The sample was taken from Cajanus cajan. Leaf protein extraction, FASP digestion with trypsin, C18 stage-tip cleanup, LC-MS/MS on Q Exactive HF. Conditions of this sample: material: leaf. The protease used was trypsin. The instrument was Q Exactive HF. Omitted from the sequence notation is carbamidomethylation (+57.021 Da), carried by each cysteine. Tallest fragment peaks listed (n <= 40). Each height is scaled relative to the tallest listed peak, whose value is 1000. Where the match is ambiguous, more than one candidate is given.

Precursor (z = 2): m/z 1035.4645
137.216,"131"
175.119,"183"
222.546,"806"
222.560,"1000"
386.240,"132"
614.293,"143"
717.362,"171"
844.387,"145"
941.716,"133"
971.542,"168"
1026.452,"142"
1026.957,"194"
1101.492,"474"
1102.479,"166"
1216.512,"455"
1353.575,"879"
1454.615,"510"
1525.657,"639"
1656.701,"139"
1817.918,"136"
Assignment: KDGLMATHDQETEEYFR
How sure: 99%
Elemental formula: C88H132N24O32S
Mass error: -0.8 ppm
Matched intensity: 60%
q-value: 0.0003
Observed mass: 2068.914 Da
Fragment assignments:
- 175.119: y(1)
- 614.293: y(4)
- 844.387: y(6)
- 1101.492: y(8)
- 1216.512: y(9)
- 1353.575: y(10)
- 1454.615: y(11)
- 1525.657: y(12)
- 1656.701: y(13)
- 717.362: b(7)
- 1026.452: precursor-H2O²⁺
- 1026.957: precursor-NH3²⁺